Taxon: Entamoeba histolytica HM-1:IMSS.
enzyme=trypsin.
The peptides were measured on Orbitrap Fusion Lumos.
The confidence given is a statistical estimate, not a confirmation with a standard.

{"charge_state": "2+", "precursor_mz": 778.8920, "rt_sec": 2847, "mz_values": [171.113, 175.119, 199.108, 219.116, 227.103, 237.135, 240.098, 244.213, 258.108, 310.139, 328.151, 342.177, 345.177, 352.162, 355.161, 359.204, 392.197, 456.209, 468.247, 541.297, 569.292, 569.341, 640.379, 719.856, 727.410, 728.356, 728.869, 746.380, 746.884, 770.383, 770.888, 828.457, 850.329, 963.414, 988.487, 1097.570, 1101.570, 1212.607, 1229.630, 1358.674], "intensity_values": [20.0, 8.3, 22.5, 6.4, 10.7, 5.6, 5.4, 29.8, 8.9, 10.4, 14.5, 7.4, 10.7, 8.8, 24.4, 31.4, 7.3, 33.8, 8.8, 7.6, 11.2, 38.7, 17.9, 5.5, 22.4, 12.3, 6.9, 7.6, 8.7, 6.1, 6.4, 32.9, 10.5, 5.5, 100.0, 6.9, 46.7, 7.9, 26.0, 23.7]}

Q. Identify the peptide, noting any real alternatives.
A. TPEQIC(cam)TSAPLPSR (prob. 99%)

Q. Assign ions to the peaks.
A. y1 175.119 | y3 359.204 | y5 569.341 | y6 640.379 | y7 727.410 | y8 828.457 | y9 988.487 | y10 1101.570 | y11 1229.630 | y12 1358.674 | b2 199.108 | b3 328.151 | b4 456.209 | b5 569.292 | y3-NH3 342.177 | y11-NH3 1212.607 | y13-NH3++ 719.856 | b3-H2O 310.139 | a2 171.113 | a5 541.297 | precursor-NH3++ 770.383 | int. PE 227.103 | int. EQ-H2O 240.098 | int. EQ 258.108 | int. PEQ 355.161 | int. PEQI 468.247 | precursor-NH3++ 13C 770.888

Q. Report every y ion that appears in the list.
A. y1, y3, y5, y6, y7, y8, y9, y10, y11 and y12.

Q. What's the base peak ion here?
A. m/z 988.487 is assigned as y9, that is, the last 9 residues (CTSAPLPSR), charge 1+.